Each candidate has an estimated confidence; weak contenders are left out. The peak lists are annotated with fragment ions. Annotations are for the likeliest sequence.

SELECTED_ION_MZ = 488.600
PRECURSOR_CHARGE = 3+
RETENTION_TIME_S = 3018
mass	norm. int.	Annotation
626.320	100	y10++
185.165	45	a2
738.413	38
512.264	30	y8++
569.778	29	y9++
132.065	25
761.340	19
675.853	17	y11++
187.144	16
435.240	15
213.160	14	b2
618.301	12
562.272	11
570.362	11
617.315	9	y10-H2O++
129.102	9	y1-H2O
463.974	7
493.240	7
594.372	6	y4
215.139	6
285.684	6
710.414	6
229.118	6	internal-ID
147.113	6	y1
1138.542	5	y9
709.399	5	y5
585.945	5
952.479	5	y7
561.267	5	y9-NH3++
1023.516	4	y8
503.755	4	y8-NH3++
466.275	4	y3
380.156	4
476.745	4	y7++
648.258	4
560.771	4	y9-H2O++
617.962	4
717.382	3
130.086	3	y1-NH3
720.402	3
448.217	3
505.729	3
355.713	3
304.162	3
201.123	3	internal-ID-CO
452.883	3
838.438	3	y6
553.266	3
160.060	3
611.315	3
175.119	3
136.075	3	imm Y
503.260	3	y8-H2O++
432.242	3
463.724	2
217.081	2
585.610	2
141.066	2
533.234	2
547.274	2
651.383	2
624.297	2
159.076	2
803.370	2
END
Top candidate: LVIDANEDKYRK
Confidence: 99%
Other possibilities: -
Cleavages seen: 10 of 11
Measured neutral mass: 1462.778 Da
Order not shown by the fragments: Y10-R11

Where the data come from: Conditions of this sample: material: cell lysate; treatment: vehicle (DMSO); time: 4 h. The protein sample was treated with trypsin for digestion. Measured on Orbitrap Fusion.